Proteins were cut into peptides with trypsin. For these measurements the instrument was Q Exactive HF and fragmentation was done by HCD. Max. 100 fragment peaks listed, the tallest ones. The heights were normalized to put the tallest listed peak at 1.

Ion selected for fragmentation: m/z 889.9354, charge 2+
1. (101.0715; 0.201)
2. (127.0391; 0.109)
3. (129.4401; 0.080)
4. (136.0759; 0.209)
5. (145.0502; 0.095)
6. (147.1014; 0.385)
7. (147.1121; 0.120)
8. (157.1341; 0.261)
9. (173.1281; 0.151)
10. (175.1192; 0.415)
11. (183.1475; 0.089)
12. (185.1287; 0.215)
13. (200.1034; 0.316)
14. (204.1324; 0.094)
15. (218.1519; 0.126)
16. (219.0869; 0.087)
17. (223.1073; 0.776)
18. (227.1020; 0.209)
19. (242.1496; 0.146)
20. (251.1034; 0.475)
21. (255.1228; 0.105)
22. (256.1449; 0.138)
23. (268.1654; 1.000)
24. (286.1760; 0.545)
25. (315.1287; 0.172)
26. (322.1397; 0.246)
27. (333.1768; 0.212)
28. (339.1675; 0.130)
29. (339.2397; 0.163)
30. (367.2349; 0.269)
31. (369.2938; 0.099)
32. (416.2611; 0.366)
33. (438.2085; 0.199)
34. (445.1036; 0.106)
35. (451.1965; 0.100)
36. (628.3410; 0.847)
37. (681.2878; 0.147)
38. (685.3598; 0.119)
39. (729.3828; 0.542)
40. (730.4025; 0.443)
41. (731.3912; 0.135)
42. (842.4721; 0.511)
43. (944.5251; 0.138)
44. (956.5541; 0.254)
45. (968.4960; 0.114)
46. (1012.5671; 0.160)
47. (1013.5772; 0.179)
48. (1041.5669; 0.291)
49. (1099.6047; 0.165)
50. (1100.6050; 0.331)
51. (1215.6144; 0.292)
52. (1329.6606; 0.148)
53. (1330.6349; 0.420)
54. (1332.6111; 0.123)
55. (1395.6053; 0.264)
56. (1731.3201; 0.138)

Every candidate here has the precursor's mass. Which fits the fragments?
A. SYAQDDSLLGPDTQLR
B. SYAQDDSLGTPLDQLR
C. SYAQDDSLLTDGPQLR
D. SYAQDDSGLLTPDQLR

Choose D, SYAQDDSGLLTPDQLR. b and y ion matches: 8 for A, 8 for B, 8 for C and 10 for D.

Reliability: very strong, 99%
Matched peaks: 628.3410 y5; 223.1073 a2; 729.3828 y6; 842.4721 y7; 251.1034 b2; 175.1192 y1; 416.2611 y3; 322.1397 b3; 136.0759 Imm-Y; 101.0715 Imm-Q; 1013.5772 y9 iso1; 315.1287 AQD internal; 1099.6047 y10; 1012.5671 y9; 1329.6606 y12